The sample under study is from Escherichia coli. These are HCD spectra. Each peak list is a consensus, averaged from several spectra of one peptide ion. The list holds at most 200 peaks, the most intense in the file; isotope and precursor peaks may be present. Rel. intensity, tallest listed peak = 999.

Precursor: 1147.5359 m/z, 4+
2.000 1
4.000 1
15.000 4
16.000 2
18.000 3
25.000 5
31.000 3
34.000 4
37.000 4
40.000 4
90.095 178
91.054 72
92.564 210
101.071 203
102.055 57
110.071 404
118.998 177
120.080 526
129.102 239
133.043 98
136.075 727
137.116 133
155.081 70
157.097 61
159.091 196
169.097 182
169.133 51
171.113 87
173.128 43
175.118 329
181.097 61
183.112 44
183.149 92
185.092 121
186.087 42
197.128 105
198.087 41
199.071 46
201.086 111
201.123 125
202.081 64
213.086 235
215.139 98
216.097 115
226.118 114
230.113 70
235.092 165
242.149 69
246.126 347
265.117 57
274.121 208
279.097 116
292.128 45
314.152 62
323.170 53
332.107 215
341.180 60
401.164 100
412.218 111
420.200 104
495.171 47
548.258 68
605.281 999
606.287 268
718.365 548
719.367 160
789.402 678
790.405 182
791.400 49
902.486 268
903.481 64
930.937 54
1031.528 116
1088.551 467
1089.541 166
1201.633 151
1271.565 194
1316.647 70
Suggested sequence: SNQN[Deamidated]TC[Carbamidomethyl]INQMPCVSLGEPVERGDVLADGPSTDLGELALGQNMR, probability 45%; or SNQNTC[Carbamidomethyl]IN[Deamidated]QMPCVSLGEPVERGDVLADGPSTDLGELALGQNMR, probability 35%; or SN[Deamidated]QNTC[Carbamidomethyl]INQMPCVSLGEPVERGDVLADGPSTDLGELALGQNMR, probability 10%
The doubt is over which residue is modified.
From protein: DNA-directed RNA polymerase subunit beta (rpoB, P0A8V2) | Protein's organism: Escherichia coli
Interpreted peaks for the leading candidate: 101.07 (imm. Q); 102.06 (imm. E); 133.04 (imm. C(cam)); 175.12 (y1); 202.08 (b2); 242.15 (int. ALG); 332.11 (int. MPC); 401.16 (int. PSTD); 420.20 (y3); 548.26 (y4); 605.28 (y5); 606.29 (y5 isotope); 718.37 (y6); 719.37 (y6 isotope); 789.40 (y7); 790.41 (y7 isotope); 791.40 (y7 2nd isotope); 902.49 (y8); 903.48 (y8 isotope); 1031.53 (y9); 1088.55 (y10); 1089.54 (y10 isotope); 1201.63 (y11); 1316.65 (y12)